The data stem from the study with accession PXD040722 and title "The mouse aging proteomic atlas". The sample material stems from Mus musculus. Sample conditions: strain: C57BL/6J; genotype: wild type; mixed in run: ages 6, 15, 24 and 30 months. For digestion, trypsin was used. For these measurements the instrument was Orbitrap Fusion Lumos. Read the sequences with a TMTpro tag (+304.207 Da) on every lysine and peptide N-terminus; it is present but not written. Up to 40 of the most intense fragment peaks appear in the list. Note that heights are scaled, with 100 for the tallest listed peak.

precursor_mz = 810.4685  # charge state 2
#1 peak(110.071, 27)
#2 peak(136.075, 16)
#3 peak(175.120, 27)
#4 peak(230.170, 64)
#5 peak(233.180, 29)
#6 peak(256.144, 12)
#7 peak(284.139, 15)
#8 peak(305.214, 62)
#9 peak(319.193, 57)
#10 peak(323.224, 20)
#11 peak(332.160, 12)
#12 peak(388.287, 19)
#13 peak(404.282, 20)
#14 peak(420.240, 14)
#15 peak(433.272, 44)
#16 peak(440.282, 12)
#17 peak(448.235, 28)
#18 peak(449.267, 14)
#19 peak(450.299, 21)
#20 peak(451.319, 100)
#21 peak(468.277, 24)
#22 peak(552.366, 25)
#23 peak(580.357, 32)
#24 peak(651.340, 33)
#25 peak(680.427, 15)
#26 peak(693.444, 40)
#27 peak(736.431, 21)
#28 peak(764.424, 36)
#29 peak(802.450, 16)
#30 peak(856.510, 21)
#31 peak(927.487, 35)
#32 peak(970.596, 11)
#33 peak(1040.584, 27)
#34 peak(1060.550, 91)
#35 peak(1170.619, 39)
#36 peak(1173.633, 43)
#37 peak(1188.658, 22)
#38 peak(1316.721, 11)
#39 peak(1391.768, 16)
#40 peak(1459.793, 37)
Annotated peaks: {"451.319": "y1", "580.357": "y2", "693.444": "y3", "856.510": "y4", "433.272": "b1", "651.340": "b2", "764.424": "b3", "927.487": "b4", "420.240": "y4-NH3^2+", "736.431": "a3", "136.075": "immonium Y", "305.214": "cleaved tag"}
Top candidate: QW[+31.9898]LYLEK, fairly confident
PTMs: dioxidation on W2 | Error: +0.5 ppm | Cleavages seen: 6 of 6 | Source protein: Heat shock 70 kDa protein 12A (Hspa12a, Q8K0U4) | Neutral mass: 1618.922 Da